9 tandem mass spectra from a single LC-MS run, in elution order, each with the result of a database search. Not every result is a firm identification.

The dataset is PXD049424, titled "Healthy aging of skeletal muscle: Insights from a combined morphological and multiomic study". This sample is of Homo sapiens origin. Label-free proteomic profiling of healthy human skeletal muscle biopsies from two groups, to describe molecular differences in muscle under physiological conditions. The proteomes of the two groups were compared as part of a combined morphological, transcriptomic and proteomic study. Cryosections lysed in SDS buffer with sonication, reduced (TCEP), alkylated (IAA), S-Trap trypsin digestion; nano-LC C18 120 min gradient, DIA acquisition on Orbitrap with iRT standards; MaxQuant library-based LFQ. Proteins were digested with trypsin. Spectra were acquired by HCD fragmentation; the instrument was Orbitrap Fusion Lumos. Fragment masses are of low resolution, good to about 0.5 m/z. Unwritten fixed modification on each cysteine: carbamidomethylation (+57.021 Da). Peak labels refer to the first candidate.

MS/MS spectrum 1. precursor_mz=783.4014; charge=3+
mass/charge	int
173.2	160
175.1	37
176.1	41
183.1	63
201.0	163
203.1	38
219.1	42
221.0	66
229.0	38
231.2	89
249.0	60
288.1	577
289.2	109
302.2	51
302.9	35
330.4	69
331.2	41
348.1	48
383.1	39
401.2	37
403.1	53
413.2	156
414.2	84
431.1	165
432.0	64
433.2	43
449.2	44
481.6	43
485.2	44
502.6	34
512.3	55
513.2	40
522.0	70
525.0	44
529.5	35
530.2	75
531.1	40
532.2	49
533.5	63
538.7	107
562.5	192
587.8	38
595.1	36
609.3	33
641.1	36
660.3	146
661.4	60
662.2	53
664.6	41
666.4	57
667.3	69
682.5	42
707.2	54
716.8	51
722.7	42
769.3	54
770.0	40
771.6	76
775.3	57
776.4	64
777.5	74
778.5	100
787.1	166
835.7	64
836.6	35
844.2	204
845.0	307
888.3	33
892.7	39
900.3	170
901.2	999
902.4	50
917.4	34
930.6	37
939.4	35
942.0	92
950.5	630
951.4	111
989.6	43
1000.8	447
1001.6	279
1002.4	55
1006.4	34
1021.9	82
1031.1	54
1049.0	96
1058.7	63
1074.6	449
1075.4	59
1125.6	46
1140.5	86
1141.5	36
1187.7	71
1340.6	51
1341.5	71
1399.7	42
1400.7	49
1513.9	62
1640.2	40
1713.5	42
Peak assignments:
173.2  a2
175.1  y1
183.1  b2-H2O
201.0  b2
288.1  y2
348.1  b3
403.1  y3
431.1  b4-H2O
432.0  b4-H2O iso1
449.2  b4
532.2  y4
660.3  y5
775.3  y6
776.4  b7
778.5  b14-H2O++ or y13-NH3++
787.1  y13++
844.2  y14++
888.3  y7
901.2  y15++
950.5  y16++
1000.8  y17++
1001.6  y8
1021.9  b18-H2O++
1031.1  b18++
1058.7  y9
1074.6  y18++
ID: EAFTVIDQN[Deamidated]RDGIIDKEDLR (low); or EAFTVIDQ[Deamidated]NRDGIIDKEDLR (low)
Same sequence; the site is what is uncertain.
Taxon: Homo sapiens

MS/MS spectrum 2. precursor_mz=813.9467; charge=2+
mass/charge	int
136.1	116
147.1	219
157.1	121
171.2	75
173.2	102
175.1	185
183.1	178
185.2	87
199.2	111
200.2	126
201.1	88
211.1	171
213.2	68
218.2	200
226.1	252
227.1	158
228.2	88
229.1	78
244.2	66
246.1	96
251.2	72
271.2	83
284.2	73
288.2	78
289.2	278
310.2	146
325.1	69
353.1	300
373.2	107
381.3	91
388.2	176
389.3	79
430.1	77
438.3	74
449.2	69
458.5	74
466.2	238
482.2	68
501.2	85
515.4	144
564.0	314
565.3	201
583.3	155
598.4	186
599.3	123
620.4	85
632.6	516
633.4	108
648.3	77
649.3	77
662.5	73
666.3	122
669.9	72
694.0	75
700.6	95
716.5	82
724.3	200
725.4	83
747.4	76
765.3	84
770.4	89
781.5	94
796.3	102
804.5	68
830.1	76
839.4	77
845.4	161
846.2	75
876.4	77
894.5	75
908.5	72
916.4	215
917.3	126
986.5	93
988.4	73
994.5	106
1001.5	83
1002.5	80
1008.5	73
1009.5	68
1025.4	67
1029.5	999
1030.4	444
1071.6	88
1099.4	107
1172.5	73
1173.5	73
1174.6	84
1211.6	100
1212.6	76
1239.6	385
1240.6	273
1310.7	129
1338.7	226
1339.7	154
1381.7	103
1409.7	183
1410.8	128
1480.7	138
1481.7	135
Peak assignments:
136.1  Y immonium
147.1  y1
200.2  y2-H2O
218.2  y2
271.2  y3-H2O
289.2  y3
388.2  y4
501.2  y5
564.0  b10++
598.4  y6
620.4  b11++
632.6  y12++
669.9  b12++
845.4  b7
846.2  b7 iso1
916.4  b8
917.3  b8 iso1
994.5  y10
1001.5  a9
1029.5  b9
1030.4  b9 iso1
1211.6  a11
1239.6  b11
1240.6  b11 iso1
1310.7  a12
1338.7  b12
1339.7  b12 iso1
1409.7  b13
1410.8  b13 iso1
1480.7  b14
1481.7  b14 iso1
ID: [Formyl]-GYDLRPDAIPIVAAK (low)

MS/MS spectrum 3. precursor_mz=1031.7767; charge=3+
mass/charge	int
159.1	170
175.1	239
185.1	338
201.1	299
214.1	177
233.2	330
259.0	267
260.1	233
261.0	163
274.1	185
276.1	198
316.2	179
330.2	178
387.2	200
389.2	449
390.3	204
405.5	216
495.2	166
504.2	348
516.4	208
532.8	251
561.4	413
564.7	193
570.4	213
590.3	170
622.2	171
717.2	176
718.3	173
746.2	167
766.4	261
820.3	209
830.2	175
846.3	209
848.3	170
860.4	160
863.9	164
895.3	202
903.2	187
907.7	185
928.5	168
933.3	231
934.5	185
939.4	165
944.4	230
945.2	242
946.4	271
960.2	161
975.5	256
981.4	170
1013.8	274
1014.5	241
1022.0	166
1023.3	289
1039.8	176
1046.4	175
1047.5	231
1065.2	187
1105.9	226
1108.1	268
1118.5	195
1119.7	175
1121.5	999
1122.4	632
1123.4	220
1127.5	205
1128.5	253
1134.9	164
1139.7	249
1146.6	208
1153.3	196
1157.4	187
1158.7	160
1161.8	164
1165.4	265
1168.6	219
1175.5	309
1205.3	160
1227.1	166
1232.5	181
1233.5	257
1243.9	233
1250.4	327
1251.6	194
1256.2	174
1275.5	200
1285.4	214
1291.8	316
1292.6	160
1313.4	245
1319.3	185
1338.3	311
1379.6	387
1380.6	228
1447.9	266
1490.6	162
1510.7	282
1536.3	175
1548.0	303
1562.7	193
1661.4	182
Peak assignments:
259.0  b2
276.1  y2
387.2  y3-H2O
504.2  y4
561.4  y9++
717.2  b6
766.4  y6
846.3  b7
895.3  y7
945.2  b8
1046.4  b9
1121.5  y9
1122.4  y9 iso1
1157.4  b10-H2O
1175.5  b10
1232.5  y10-H2O
1233.5  y10-NH3
1250.4  y10
1251.6  y10 iso1
1338.3  b11
1379.6  y11
1380.6  y11 iso1
ID: EEEEEAEVTEYEVM[Oxidation]EEPEEYVVEEK with an M+1 precursor (fairly high)
Cleavages seen: 14 of 24; Taxon: Homo sapiens

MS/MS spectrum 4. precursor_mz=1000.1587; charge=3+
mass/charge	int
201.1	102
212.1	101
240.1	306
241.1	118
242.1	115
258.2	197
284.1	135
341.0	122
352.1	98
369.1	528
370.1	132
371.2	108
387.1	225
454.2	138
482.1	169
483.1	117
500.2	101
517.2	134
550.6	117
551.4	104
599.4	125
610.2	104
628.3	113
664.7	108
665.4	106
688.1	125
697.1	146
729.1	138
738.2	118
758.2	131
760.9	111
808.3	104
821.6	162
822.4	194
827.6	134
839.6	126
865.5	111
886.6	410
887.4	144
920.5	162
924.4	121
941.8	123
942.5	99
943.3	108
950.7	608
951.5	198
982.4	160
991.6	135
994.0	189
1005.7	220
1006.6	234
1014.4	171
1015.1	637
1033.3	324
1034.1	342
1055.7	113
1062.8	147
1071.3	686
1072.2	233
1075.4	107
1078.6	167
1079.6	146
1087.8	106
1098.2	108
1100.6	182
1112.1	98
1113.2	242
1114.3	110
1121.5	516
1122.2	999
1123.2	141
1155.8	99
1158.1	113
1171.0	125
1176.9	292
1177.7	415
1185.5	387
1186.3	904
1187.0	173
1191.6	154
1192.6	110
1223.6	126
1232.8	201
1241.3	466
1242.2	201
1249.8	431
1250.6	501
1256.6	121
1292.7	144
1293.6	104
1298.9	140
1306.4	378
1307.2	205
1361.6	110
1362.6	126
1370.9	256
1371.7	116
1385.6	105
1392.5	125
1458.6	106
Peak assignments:
240.1  b2-H2O
258.2  b2
369.1  b3-H2O
370.1  b3-H2O iso1
387.1  b3
482.1  b4-H2O
517.2  y5
628.3  b5 or y6-H2O
822.4  y15++
886.6  y16++
950.7  y17++
1015.1  y18++
1071.3  y19++
1122.2  y20++
1186.3  y21++
1241.3  b21++ or y22-H2O++
1249.8  y22++
1306.4  y23++
ID: EQELQQTLQQEQSVLDQ[Deamidated]LRGEAEAAR (very low); or EQELQQTLQQEQ[Deamidated]SVLDQLRGEAEAAR (very low); or EQELQQTLQQ[Deamidated]EQSVLDQLRGEAEAAR (very low); or EQELQQTLQ[Deamidated]QEQSVLDQLRGEAEAAR (very low)
Same sequence; the site is what is uncertain.
Taxon: Homo sapiens

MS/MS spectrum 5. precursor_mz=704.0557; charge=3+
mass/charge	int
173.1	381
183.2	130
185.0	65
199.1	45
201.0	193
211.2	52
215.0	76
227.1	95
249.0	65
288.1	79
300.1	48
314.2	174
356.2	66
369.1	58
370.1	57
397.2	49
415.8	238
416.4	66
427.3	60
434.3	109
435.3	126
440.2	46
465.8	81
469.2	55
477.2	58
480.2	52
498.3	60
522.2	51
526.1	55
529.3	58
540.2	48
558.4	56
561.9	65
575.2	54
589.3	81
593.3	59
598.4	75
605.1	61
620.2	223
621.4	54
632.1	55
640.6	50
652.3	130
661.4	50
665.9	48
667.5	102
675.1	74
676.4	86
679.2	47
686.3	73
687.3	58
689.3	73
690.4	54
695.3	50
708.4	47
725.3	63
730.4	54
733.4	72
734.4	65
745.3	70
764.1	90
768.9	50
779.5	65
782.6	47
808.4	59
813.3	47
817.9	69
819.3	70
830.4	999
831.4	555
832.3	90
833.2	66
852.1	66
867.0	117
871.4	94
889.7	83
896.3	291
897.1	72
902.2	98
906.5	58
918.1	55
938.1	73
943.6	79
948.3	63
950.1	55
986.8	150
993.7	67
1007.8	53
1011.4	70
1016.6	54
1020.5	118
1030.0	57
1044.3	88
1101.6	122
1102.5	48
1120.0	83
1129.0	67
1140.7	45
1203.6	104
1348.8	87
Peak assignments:
173.1  a2
183.2  b2-H2O
201.0  b2
314.2  b3
415.8  y7++
427.3  b4
434.3  y3
620.2  y5
621.4  y5 iso1
733.4  y6
830.4  y7
831.4  y7 iso1
943.6  y8
1044.3  y9
1101.6  y10
1102.5  y10 iso1
ID: SIILESTYTGTLPISVTWK with an M+1 precursor (high)
Cleavages seen: 10 of 18; Taxon: Homo sapiens

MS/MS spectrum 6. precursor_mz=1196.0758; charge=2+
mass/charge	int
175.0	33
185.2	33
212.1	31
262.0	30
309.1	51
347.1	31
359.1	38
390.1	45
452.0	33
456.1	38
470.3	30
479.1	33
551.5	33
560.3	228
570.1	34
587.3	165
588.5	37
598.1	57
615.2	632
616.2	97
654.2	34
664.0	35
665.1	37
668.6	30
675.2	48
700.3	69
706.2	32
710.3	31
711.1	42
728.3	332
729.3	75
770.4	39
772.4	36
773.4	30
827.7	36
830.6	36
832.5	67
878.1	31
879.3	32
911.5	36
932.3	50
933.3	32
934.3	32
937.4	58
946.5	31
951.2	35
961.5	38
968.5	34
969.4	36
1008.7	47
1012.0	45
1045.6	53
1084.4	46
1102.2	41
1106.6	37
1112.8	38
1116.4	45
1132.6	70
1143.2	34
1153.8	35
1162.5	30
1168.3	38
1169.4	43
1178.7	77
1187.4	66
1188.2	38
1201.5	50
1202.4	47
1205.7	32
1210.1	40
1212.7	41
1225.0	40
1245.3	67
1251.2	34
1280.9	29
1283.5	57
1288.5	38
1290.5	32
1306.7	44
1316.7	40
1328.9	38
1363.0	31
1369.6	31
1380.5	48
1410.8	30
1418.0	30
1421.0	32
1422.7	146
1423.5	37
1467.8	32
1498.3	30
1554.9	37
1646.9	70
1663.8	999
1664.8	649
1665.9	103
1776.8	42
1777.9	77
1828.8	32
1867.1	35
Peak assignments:
175.0  y1
262.0  y2
359.1  y3-NH3
560.3  y5
587.3  a5
598.1  b5-NH3
615.2  b5
616.2  b5 iso1
675.2  y6
700.3  a6
710.3  b6-H2O
728.3  b6
729.3  b6 iso1
937.4  y8
969.4  b9
1084.4  y9
1162.5  b11-NH3
1212.7  y10
1290.5  b12-NH3
1422.7  y12
1646.9  y15-NH3
1663.8  y15
1664.8  y15 iso1
1776.8  y16
ID: [Formyl]-YDGNHIPGSPLQFYVDAINSR (medium)

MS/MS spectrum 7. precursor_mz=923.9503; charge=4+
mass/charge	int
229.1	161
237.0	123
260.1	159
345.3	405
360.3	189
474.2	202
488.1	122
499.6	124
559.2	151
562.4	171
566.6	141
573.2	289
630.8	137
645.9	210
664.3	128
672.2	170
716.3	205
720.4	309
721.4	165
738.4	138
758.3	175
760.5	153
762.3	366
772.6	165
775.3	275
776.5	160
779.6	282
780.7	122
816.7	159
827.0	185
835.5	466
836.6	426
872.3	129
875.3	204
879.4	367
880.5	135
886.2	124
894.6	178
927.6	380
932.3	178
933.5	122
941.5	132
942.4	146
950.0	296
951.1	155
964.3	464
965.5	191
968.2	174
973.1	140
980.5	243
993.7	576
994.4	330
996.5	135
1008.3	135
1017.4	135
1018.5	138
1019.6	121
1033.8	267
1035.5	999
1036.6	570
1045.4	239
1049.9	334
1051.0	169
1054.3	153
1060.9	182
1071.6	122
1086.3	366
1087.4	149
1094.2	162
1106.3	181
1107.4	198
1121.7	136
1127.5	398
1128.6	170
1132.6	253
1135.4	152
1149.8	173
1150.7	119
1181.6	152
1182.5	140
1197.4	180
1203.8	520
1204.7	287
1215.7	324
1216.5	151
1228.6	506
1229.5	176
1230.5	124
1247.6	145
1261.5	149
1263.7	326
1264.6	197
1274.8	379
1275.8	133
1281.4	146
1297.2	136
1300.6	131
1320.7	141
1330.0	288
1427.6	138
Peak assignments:
345.3  y3
474.2  y4
573.2  y5
720.4  y6
721.4  y6 iso1
762.3  b12++
775.3  b6
776.5  b6 iso1
835.5  y7
950.0  y16++
964.3  y8
965.5  y8 iso1
993.7  y17++
1018.5  b8-NH3
1035.5  b8
1036.6  b8 iso1
1049.9  y18++
1127.5  y9
1128.6  y9 iso1
1132.6  b9
1149.8  y20++
1197.4  b20++
1228.6  y10
1229.5  y10 iso1
1263.7  b10
1264.6  b10 iso1
1427.6  y12
ID: KIEFEQFLPMMQAISNNKDQATYEDFVEGLR with an M+1 precursor (medium); or KIEFEQFLPMMQ[Deamidated]AISNNKDQATYEDFVEGLR (very low)
Taxon: Homo sapiens

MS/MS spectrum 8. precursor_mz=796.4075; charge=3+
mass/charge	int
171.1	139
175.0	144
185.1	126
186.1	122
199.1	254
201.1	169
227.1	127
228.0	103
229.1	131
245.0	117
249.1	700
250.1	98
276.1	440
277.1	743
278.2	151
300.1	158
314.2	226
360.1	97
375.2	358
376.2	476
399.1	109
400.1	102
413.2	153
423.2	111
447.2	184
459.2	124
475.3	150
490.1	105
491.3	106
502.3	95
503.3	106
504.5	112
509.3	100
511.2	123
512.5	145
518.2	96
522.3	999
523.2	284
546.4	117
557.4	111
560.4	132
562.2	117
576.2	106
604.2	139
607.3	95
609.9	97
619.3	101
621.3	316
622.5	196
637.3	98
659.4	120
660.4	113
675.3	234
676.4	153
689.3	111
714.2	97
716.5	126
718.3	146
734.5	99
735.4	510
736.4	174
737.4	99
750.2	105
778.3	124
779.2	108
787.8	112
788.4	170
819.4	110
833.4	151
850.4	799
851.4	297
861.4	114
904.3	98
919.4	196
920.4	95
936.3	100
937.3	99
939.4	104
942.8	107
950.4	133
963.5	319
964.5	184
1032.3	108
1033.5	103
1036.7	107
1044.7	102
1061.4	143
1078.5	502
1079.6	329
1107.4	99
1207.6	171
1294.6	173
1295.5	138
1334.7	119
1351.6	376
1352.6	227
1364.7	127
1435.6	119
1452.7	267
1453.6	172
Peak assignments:
175.0  y1
249.1  a2
276.1  y2
277.1  b2
375.2  y3
376.2  b3
475.3  b4
522.3  y4
523.2  y4 iso1
546.4  b5
621.3  y5
675.3  b6
735.4  y6
736.4  y6 iso1
788.4  b7
850.4  y7
851.4  y7 iso1
963.5  y8
964.5  y8 iso1
1078.5  y9
1079.6  y9 iso1
1207.6  y10
1294.6  y11
1295.5  y11 iso1
1351.6  y12
1352.6  y12 iso1
1452.7  y13
1453.6  y13 iso1
ID: LYVVAELFTGSEDLDNVFVTR (high)
Cleavages seen: 19 of 20; Taxon: Homo sapiens

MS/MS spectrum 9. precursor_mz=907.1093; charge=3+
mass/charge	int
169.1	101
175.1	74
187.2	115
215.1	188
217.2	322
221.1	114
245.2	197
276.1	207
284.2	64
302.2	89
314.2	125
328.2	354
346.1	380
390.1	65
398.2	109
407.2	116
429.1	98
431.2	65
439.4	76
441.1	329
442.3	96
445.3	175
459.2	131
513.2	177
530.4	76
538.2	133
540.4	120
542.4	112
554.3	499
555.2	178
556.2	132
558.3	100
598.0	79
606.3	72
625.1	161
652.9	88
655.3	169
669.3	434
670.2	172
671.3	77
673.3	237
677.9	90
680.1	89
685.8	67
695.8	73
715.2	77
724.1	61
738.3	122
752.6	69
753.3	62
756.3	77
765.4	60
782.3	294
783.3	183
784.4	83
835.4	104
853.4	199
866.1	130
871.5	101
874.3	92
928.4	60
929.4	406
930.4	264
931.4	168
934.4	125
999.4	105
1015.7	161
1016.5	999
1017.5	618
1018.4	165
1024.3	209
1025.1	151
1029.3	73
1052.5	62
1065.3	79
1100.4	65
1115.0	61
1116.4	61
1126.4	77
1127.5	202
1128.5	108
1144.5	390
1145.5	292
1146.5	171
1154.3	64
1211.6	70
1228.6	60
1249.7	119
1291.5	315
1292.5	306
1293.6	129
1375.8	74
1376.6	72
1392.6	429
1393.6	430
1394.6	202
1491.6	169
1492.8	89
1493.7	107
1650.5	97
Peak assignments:
175.1  y1
217.2  a2
245.2  b2
276.1  y2
328.2  b3-H2O
346.1  b3
390.1  y3-NH3
407.2  y3
431.2  a4
441.1  b4-H2O
442.3  b4-H2O iso1
459.2  b4
530.4  a5
540.4  b5-H2O
554.3  y4
555.2  y4 iso1
558.3  b5
655.3  b6-H2O or b13-H2O++
669.3  y5
670.2  y5 iso1
673.3  b6
765.4  y6-NH3
782.3  y6
783.3  y6 iso1
929.4  y7
930.4  y7 iso1
999.4  y8-NH3
1016.5  y8
1017.5  y8 iso1
1024.3  y18++
1052.5  b10-H2O
1127.5  b11
1128.5  b11 iso1
1144.5  y9
1145.5  y9 iso1
1211.6  b12-NH3
1228.6  b12
1291.5  y10
1292.5  y10 iso1
1392.6  y11
1393.6  y11 iso1
1491.6  y12
1492.8  y12 iso1
ID: IMTLVDPN[Deamidated]GQGTVTFQSFIDFMTR (fairly high)
Cleavages seen: 18 of 23; Taxon: Homo sapiens